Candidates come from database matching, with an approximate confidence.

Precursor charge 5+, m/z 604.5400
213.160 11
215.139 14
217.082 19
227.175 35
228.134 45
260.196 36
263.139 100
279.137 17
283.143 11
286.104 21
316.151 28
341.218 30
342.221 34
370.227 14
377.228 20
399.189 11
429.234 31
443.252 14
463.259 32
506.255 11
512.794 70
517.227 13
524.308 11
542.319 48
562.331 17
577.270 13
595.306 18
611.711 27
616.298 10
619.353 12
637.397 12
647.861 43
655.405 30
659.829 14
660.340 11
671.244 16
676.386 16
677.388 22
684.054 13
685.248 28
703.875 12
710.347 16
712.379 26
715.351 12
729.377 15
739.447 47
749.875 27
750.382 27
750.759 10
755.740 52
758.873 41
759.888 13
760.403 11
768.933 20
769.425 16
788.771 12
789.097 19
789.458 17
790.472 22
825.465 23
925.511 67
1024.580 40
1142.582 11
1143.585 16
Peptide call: LLTDVLVSEGDKVILEGNVVGEPRPEIK
How sure: firm, 99%
Chemical formula: C134H228N34O44
Monoisotopic mass: 3017.6649 Da
Precursor mass error: -0.4 ppm
Bond coverage: 14 of 27
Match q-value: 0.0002
Protein match: Ig-like domain-containing protein (PSYICH_LOCUS13317, A0A9P0D3B4)
Residues: 1898-1925
Protein's organism: Psylliodes chrysocephalus
Order not fixed by the main ion series: T3-D4, S8-V13, G21-E22, P23-E26, I27-K28
What each peak is:
260.196	y2
739.447	y6
370.227	y6^2
925.511	y8
463.259	y8^2
1024.580	y9
512.794	y9^2
562.331	y10^2
619.353	y11^2
647.861	y12^2
712.379	y13^2
825.465	y15^2
755.740	y21^3
788.771	y22^3
227.175	b2
443.252	b4
542.319	b5
655.405	b6
703.875	y13-NH3^2
760.403	y14-NH3^2
524.308	b5-H2O
637.397	b6-H2O
676.386	b13-H2O^2
789.458	b15-H2O^2
213.160	int(VL)
215.139	int(LT)
217.082	int(TD)
316.151	int(TDV)
429.234	int(LTDV)

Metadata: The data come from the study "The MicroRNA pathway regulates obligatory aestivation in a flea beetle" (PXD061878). Species sampled: Psylliodes chrysocephalus. Sample conditions: material: whole body, adult females (pool of 4). The sample was digested using trypsin. MS/MS on Q Exactive, fragmentation by HCD.